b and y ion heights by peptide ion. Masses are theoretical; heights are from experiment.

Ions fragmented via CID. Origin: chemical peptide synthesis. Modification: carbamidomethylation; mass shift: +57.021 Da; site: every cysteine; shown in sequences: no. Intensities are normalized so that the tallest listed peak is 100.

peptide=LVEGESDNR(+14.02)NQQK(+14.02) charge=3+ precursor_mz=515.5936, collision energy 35
213.160 = 10 [b2],
342.202 = 2 [b3],
408.228 = 5 [y6^2],
509.257 = 1 [y8^2],
573.779 = 2 [y9^2],
602.289 = 20 [y10^2],
666.811 = 100 [y11^2],
716.345 = 4 [y12^2]

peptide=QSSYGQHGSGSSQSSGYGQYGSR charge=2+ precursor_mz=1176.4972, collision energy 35
482.236 = 18 [y4],
523.215 = 4 [b5],
610.294 = 5 [y5],
651.273 = 4 [b6],
667.316 = 51 [y6],
689.785 = 2 [b14^2],
754.324 = 9 [y15^2],
788.332 = 7 [b7],
830.379 = 19 [y7],
843.343 = 14 [b17^2],
845.354 = 5 [b8],
851.364 = 58 [y17^2],
887.401 = 49 [y8],
915.393 = 32 [y18^2],
932.386 = 4 [b9],
935.883 = 4 [b19^2],
943.904 = 47 [y19^2],
974.433 = 33 [y9],
989.407 = 4 [b10],
1017.415 = 5 [b20^2],
1025.436 = 33 [y20^2],
1061.465 = 53 [y10],
1068.952 = 42 [y21^2],
1076.439 = 4 [b11],
1089.441 = 4 [b22^2],
1112.468 = 30 [y22^2],
1163.471 = 4 [b12],
1189.523 = 7 [y11],
1276.555 = 37 [y12],
1291.530 = 5 [b13],
1363.587 = 12 [y13],
1420.609 = 33 [y14],
1465.594 = 5 [b15],
1507.641 = 26 [y15],
1564.662 = 100 [y16],
1685.679 = 4 [b17],
1701.721 = 21 [y17],
1870.759 = 4 [b19]

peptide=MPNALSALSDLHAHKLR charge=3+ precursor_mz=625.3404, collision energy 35
229.101 = 3 [b2],
288.203 = 2 [y2],
343.143 = 4 [b3],
381.230 = 6 [y6^2],
414.181 = 8 [b4],
416.298 = 4 [y3],
437.772 = 38 [y7^2],
495.286 = 4 [y8^2],
527.265 = 7 [b5],
538.802 = 12 [y9^2],
553.357 = 10 [y4],
595.344 = 16 [y10^2],
614.297 = 5 [b6],
630.862 = 3 [y11^2],
661.332 = 4 [b13^2],
674.378 = 99 [y12^2],
685.334 = 2 [b7],
729.862 = 2 [b14^2],
730.920 = 77 [y13^2],
761.453 = 7 [y6],
766.439 = 44 [y14^2],
793.909 = 3 [b15^2],
798.418 = 2 [b8],
823.460 = 71 [y15^2],
850.451 = 4 [b16^2],
871.987 = 100 [y16^2],
874.537 = 8 [y7],
989.564 = 1 [y8],
1000.477 = 7 [b10],
1076.596 = 2 [y9]

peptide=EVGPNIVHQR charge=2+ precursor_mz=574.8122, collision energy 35
175.119 = 2 [y1],
229.118 = 1 [b2],
286.140 = 2 [b3],
303.178 = 14 [y2],
383.193 = 1 [b4],
423.727 = 2 [b8^2],
432.246 = 23 [y7^2],
440.236 = 33 [y3],
460.757 = 100 [y8^2],
510.291 = 12 [y9^2],
539.305 = 33 [y4],
610.320 = 3 [b6],
652.389 = 6 [y5],
709.388 = 5 [b7],
766.432 = 2 [y6],
846.447 = 8 [b8],
863.485 = 4 [y7],
920.506 = 13 [y8],
974.505 = 4 [b9]

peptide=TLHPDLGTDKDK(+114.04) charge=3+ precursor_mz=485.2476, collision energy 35
188.595 = 3 [y2^2],
215.139 = 27 [b2],
252.642 = 3 [y3^2],
261.156 = 31 [y1],
282.642 = 2 [b5^2],
310.156 = 5 [y4^2],
339.184 = 37 [b6^2],
352.198 = 49 [b3],
360.680 = 39 [y5^2],
367.695 = 30 [b7^2],
376.183 = 18 [y2],
389.190 = 34 [y6^2],
418.219 = 5 [b8^2],
445.733 = 37 [y7^2],
449.251 = 14 [b4],
475.733 = 100 [b9^2],
503.246 = 21 [y8^2],
504.278 = 17 [y3],
539.780 = 8 [b10^2],
551.772 = 48 [y9^2],
564.278 = 72 [b5],
597.293 = 45 [b11^2],
619.305 = 87 [y4],
620.302 = 93 [y10^2],
677.362 = 41 [b6],
720.352 = 13 [y5],
734.383 = 19 [b7],
777.374 = 8 [y6],
835.431 = 5 [b8],
890.458 = 2 [y7],
950.458 = 2 [b9],
1005.485 = 2 [y8]

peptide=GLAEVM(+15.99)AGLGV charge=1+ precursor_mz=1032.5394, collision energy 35
470.261 = 2 [b5],
563.286 = 11 [y6],
617.296 = 11 [b6],
662.354 = 6 [y7],
688.333 = 25 [b7],
745.355 = 21 [b8],
791.397 = 2 [y8],
858.439 = 100 [b9],
862.434 = 4 [y9],
915.460 = 33 [b10]

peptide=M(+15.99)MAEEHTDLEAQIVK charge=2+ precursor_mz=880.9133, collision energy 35
279.083 = 6 [b2],
350.120 = 16 [b3],
359.265 = 16 [y3],
479.163 = 16 [b4],
481.173 = 2 [b8^2],
487.324 = 12 [y4],
537.715 = 4 [b9^2],
558.361 = 49 [y5],
577.314 = 8 [y10^2],
602.236 = 27 [b10^2],
608.205 = 18 [b5],
637.755 = 25 [b11^2],
641.836 = 6 [y11^2],
687.404 = 31 [y6],
701.784 = 53 [b12^2],
706.357 = 12 [y12^2],
741.875 = 69 [y13^2],
745.264 = 37 [b6],
758.326 = 45 [b13^2],
800.488 = 61 [y7],
807.861 = 20 [b14^2],
846.312 = 24 [b7],
915.515 = 47 [y8],
961.339 = 35 [b8],
1016.562 = 84 [y9],
1074.423 = 31 [b9],
1153.621 = 100 [y10],
1203.466 = 61 [b10],
1274.503 = 24 [b11],
1282.664 = 55 [y11],
1402.561 = 27 [b12],
1411.706 = 33 [y12],
1482.743 = 16 [y13],
1515.645 = 35 [b13],
1614.714 = 22 [b14]